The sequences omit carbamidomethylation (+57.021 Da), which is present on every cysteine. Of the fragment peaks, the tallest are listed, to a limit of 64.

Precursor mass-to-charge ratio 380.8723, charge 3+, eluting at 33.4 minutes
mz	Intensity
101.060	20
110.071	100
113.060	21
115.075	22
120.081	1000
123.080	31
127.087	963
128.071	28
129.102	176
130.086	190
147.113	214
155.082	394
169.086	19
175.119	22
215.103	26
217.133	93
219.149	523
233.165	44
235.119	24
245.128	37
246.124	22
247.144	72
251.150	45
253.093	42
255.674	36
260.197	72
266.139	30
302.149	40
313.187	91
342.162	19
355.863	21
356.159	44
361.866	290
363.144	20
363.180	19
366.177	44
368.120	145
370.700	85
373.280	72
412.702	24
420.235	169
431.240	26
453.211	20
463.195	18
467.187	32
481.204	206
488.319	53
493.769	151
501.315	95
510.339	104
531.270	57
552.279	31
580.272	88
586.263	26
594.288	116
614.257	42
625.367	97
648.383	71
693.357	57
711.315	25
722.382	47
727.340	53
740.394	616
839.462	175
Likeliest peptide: GPFVDDHLIK [high]
Chemical formula: C53H81N13O15
Theoretical neutral mass: 1139.5975 Da
Mass error: -2.1 ppm
Explained intensity: 84%
Protein: Small ribosomal subunit protein uS19 (rpsS, A0A2A2UIK7)
Protein's organism: Streptomyces albidoflavus
Matched peaks:
- y1, 147.113
- y2, 260.197
- y3, 373.280
- y4, 510.339
- y4++, 255.674
- y5, 625.367
- y5++, 313.187
- y6, 740.394
- y6++, 370.700
- y7, 839.462
- y7++, 420.235
- y8++, 493.769
- y9+++, 361.866
- b2, 155.082
- b3, 302.149
- y1-H2O, 129.102
- y1-NH3, 130.086
- y6-H2O, 722.382
- a2, 127.087
- internal VD, 215.103
- internal PF-CO, 217.133
- internal FV-CO, 219.149
- internal PF, 245.128
- internal FV, 247.144
- internal HL, 251.150
- internal DH, 253.093
- internal DHL, 366.177
- internal DDH, 368.120
- internal VDDH, 467.187
- internal DDHL, 481.204
- internal PFVDDH, 711.315
- imm(H), 110.071
- imm(F), 120.081

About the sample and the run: Digestion: trypsin. Fragmentation by HCD; spectra measured on Orbitrap Exploris 480.